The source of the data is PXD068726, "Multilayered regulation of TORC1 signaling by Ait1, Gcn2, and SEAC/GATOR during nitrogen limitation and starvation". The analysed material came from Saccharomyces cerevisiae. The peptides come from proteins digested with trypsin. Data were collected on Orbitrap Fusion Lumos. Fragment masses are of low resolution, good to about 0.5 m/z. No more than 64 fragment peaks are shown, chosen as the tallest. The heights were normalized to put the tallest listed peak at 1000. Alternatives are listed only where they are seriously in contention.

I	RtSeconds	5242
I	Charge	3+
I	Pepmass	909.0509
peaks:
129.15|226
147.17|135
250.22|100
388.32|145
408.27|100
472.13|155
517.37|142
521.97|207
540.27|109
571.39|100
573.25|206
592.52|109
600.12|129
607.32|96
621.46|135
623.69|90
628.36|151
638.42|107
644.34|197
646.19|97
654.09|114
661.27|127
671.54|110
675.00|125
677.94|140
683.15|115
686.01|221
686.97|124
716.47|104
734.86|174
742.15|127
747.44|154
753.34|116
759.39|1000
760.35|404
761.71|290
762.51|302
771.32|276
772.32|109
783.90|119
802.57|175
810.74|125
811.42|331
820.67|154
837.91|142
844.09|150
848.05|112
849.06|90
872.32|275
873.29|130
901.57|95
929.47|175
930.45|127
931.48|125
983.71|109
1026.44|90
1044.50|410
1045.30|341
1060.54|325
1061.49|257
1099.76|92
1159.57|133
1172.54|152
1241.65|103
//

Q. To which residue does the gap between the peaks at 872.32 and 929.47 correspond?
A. The spacing of 57.15 matches glycine (G), whose residue mass is 57.02.

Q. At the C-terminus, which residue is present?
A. Lysine, written K.

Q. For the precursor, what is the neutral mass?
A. (m/z − 1.00728) × 3 = 2724.131 Da.

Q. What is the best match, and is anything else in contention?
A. RDAETADIGDQS[Phospho]EVES[Phospho]DTEELKK
Chance of being right: 95%
Alternative assignments: n/a

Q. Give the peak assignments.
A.
129.15: a1 or y1-H2O
147.17: y1
388.32: y3
472.13: b4
517.37: y4
573.25: b5
621.46: b12-H3PO4++
628.36: y5-H2O
644.34: b6
686.01: b13-H3PO4++
734.86: b13++
747.44: y6
759.39: b7
760.35: b7 isotope
762.51: y20-H3PO4+++
872.32: b8
873.29: b8 isotope
929.47: b9
930.45: b9 isotope
1026.44: b10-H2O
1044.50: b10
1045.30: b10 isotope
1060.54: y9-H3PO4
1061.49: y9-H3PO4 isotope
1159.57: y10-H3PO4
1172.54: b11

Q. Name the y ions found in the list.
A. y1, y3, y4 and y6.

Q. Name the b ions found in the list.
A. b4, b5, b6, b7, b8, b9, b10, b11 and b13.